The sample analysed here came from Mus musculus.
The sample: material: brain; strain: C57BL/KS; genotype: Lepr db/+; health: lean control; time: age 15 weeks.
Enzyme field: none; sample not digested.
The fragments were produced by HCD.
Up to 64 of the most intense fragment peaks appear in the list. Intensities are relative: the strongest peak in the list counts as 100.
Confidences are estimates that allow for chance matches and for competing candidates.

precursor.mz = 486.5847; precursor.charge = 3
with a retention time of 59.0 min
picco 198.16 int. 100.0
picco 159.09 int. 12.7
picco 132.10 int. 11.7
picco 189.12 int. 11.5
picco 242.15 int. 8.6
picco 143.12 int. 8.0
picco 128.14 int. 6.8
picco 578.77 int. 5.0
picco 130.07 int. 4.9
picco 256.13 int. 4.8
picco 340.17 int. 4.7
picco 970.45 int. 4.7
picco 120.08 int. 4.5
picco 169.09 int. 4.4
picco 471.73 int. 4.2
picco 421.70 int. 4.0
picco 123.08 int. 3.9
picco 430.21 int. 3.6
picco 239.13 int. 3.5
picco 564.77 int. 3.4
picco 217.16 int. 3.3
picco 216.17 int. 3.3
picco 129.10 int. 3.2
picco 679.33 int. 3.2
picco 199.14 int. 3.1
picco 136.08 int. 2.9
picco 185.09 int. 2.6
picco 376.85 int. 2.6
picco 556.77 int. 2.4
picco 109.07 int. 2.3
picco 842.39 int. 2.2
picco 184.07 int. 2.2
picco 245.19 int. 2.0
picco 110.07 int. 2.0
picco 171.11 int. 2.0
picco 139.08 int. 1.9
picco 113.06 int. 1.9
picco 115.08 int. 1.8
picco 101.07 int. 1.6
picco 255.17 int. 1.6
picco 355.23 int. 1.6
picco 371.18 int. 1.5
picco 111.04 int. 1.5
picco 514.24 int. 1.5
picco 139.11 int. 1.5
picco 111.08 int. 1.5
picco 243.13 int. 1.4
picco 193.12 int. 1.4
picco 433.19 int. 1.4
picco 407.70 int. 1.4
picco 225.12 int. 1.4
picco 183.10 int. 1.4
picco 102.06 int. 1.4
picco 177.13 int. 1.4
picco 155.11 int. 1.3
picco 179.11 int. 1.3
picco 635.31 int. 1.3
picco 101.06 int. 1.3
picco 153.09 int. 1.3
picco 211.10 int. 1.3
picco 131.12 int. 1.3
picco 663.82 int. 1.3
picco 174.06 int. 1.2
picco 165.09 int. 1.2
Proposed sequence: NRVGHDYQWIGL
How sure: 0.99
PTMs: none
Elemental formula: C66H96N20O18
Calculated monoisotopic mass: 1456.7211 Da
Mass error: +7.6 ppm
Bonds covered: 6 of 11
Taxon: Mus musculus
Neutral mass: 1456.732 Da
Residues whose order the peaks leave open: N1-D6
Peak assignments:
picco 198.16 int. 100.0 <n/a>
picco 159.09 int. 12.7 <imm(W)>
picco 132.10 int. 11.7 <y1>
picco 189.12 int. 11.5 <y2>
picco 242.15 int. 8.6 <n/a>
picco 143.12 int. 8.0 <n/a>
picco 128.14 int. 6.8 <n/a>
picco 578.77 int. 5.0 <b9²⁺>
picco 130.07 int. 4.9 <n/a>
picco 256.13 int. 4.8 <n/a>
picco 340.17 int. 4.7 <b6²⁺>
picco 970.45 int. 4.7 <b8>
picco 120.08 int. 4.5 <n/a>
picco 169.09 int. 4.4 <n/a>
picco 471.73 int. 4.2 <n/a>
picco 421.70 int. 4.0 <b7²⁺>
picco 123.08 int. 3.9 <n/a>
picco 430.21 int. 3.6 <n/a>
picco 239.13 int. 3.5 <n/a>
picco 564.77 int. 3.4 <n/a>
picco 217.16 int. 3.3 <n/a>
picco 216.17 int. 3.3 <n/a>
picco 129.10 int. 3.2 <n/a>
picco 679.33 int. 3.2 <b6>
picco 199.14 int. 3.1 <n/a>
picco 136.08 int. 2.9 <imm(Y)>
picco 185.09 int. 2.6 <n/a>
picco 376.85 int. 2.6 <n/a>
picco 556.77 int. 2.4 <n/a>
picco 109.07 int. 2.3 <n/a>
picco 842.39 int. 2.2 <b7>
picco 184.07 int. 2.2 <n/a>
picco 245.19 int. 2.0 <n/a>
picco 110.07 int. 2.0 <imm(H)>
picco 171.11 int. 2.0 <y2-H2O>
picco 139.08 int. 1.9 <n/a>
picco 113.06 int. 1.9 <n/a>
picco 115.08 int. 1.8 <n/a>
picco 101.07 int. 1.6 <imm(Q)>
picco 255.17 int. 1.6 <n/a>
picco 355.23 int. 1.6 <n/a>
picco 371.18 int. 1.5 <n/a>
picco 111.04 int. 1.5 <n/a>
picco 514.24 int. 1.5 <n/a>
picco 139.11 int. 1.5 <n/a>
picco 111.08 int. 1.5 <n/a>
picco 243.13 int. 1.4 <n/a>
picco 193.12 int. 1.4 <n/a>
picco 433.19 int. 1.4 <n/a>
picco 407.70 int. 1.4 <n/a>
picco 225.12 int. 1.4 <n/a>
picco 183.10 int. 1.4 <n/a>
picco 102.06 int. 1.4 <n/a>
picco 177.13 int. 1.4 <n/a>
picco 155.11 int. 1.3 <n/a>
picco 179.11 int. 1.3 <n/a>
picco 635.31 int. 1.3 <b10²⁺>
picco 101.06 int. 1.3 <n/a>
picco 153.09 int. 1.3 <n/a>
picco 211.10 int. 1.3 <n/a>
picco 131.12 int. 1.3 <n/a>
picco 663.82 int. 1.3 <b11²⁺>
picco 174.06 int. 1.2 <n/a>
picco 165.09 int. 1.2 <n/a>